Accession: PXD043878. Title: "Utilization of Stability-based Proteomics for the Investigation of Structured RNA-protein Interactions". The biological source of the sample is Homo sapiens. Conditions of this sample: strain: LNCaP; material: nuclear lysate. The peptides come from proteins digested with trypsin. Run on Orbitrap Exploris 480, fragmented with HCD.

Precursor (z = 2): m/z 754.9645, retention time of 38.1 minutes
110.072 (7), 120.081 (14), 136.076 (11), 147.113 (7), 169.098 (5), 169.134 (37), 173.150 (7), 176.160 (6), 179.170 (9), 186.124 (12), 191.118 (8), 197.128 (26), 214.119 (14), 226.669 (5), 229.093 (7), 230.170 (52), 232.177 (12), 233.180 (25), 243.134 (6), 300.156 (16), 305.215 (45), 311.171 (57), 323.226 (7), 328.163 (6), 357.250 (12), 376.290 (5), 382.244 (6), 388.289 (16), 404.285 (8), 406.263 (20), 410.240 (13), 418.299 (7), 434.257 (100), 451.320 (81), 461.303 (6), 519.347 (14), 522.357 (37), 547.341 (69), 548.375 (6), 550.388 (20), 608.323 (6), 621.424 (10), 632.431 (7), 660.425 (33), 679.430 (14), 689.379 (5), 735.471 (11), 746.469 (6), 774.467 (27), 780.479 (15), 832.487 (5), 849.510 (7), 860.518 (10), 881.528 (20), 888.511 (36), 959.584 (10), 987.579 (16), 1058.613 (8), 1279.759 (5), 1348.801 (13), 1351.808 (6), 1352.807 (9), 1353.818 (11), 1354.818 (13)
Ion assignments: [(186.124, "internal-NV-CO"), (214.119, "internal-NV"), (229.093, "internal-NN"), (305.215, "whole tag"), (328.163, "internal-NNV"), (406.263, "a1"), (434.257, "b1"), (451.320, "y1"), (519.347, "a2"), (522.357, "y2"), (547.341, "b2"), (621.424, "y3"), (632.431, "a3"), (660.425, "b3"), (735.471, "y4"), (746.469, "a4"), (774.467, "b4"), (832.487, "y5-NH3"), (849.510, "y5"), (860.518, "a5"), (888.511, "b5"), (959.584, "a6"), (987.579, "b6"), (1058.613, "b7")]
Proposed peptides:
  (tmtpro)-ELINNVAK(tmtpro) - 99%
Modifications: a TMTpro tag on the N-terminus and a TMTpro tag on K8; Elemental formula: C55[13C]14H119N13[15N]4O19; Intensity explained: 53%; Cleavages seen: 7 of 7; Taxon: Homo sapiens; Termini: one end was not made by the enzyme; Order not shown by the fragments: none